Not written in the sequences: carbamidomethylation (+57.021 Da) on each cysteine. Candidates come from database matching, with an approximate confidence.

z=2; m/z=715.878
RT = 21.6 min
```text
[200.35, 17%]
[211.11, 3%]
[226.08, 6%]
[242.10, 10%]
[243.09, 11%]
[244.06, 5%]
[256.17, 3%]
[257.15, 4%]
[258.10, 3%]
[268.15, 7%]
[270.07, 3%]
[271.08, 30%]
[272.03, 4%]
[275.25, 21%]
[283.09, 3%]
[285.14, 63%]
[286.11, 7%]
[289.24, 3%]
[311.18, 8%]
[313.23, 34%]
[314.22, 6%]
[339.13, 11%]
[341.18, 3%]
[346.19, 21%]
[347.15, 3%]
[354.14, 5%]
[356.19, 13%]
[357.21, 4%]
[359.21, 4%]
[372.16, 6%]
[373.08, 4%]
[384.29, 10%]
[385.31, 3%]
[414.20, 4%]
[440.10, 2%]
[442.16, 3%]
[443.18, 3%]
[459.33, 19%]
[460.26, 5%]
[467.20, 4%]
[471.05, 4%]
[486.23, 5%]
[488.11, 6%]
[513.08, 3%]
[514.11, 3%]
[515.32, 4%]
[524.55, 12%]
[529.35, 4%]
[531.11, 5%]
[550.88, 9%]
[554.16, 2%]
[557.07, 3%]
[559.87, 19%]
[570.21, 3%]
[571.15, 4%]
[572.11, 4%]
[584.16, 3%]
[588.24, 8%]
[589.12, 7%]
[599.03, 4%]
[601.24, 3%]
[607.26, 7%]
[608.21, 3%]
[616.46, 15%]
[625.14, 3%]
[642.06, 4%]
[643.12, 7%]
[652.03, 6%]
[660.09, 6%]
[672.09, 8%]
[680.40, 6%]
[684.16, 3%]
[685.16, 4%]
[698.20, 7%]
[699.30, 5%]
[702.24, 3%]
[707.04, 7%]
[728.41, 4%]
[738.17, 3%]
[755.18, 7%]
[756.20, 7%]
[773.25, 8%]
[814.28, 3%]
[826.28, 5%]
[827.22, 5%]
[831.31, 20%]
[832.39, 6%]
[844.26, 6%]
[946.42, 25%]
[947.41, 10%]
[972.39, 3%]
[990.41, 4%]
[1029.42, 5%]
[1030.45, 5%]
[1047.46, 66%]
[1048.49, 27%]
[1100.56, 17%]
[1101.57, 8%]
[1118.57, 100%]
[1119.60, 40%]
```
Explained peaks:
ion	m/z
b3+	200.35
y2+	275.25
a4+	285.14
b4+	313.23
y3+	346.19
a5+	356.19
b5+	384.29
b5+ isotope	385.31
y4+	459.33
y4+ isotope	460.26
b6-H2O+	467.20
y9++	524.55
y10-H2O++	550.88
y10++	559.87
y5+	588.24
y11++	616.46
b9-NH3+	826.28
y7+	831.31
y7+ isotope	832.39
y8+	946.42
y8+ isotope	947.41
b10+	972.39
y9+	1047.46
y9+ isotope	1048.49
y10-H2O+	1100.56
y10-H2O+ isotope	1101.57
y10+	1118.57
y10+ isotope	1119.60
Match: AGAIATDNEELAKK
Estimated probability: 0.99
PTMs: none; Elemental formula: C60H103N17O23; Calculated mass: 1429.7413 Da; Cleavages seen: 9 of 13; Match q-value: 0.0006; Source protein: 3-oxo-glucose-6-phosphate:glutamate aminotransferase (ntdA, O07566); Protein's organism: Bacillus subtilis

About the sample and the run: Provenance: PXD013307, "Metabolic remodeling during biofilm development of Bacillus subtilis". The sample was taken from Bacillus subtilis subsp. subtilis NCIB 3610 = ATCC 6051 = DSM 10. Conditions of this sample: strain: NCIB 3610; material: pellicle biofilm cells; time: 28 h. Protease used: trypsin. Ion dissociation was performed by HCD. MS2 resolution: low (0.5 m/z tolerance).